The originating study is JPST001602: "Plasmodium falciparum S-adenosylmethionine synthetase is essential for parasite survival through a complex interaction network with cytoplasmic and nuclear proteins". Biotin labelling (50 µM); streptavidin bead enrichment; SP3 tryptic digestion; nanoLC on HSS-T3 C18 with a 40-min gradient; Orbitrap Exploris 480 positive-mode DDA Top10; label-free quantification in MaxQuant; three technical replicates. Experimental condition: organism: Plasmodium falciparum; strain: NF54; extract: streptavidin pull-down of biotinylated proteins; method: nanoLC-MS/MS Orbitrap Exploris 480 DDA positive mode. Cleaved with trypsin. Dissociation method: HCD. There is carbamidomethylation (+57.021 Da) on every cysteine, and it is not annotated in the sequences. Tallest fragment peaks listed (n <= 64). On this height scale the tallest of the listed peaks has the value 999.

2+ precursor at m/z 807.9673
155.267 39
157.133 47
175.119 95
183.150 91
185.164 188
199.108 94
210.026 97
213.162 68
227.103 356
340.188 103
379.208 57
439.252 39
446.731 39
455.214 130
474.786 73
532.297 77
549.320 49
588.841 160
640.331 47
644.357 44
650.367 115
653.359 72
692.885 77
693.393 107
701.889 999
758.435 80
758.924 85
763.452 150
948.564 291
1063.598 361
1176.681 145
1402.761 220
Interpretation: VLPELN(+0.98)GKLTGVAFR
Est. probability: 99%
Other possibilities: none in contention
PTMs: deamidation on N6
Elemental formula: C74H123N19O21
Calculated monoisotopic mass: 1613.9141 Da
Share of listed intensity explained: 88%
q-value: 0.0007
Measured neutral mass: 1613.920 Da
Ions assigned: 701.889 (y13^2+) | 1063.598 (y10) | 227.103 (int PE) | 948.564 (y9) | 1402.761 (y13) | 185.164 (a2) | 588.841 (y11^2+) | 763.452 (y7) | 1176.681 (y11) | 455.214 (int PELN(+0.98)) | 650.367 (y6) | 340.188 (int LPE) | 175.119 (y1) | 199.108 (int PE-CO) | 758.435 (y14^2+) | 532.297 (y10^2+) | 692.885 (y13-H2O^2+) | 474.786 (y9^2+) | 653.359 (y12^2+) | 213.162 (b2) | 549.320 (y5) | 640.331 (int PELN(+0.98)GK) | 644.357 (y12-H2O^2+) | 439.252 (b4)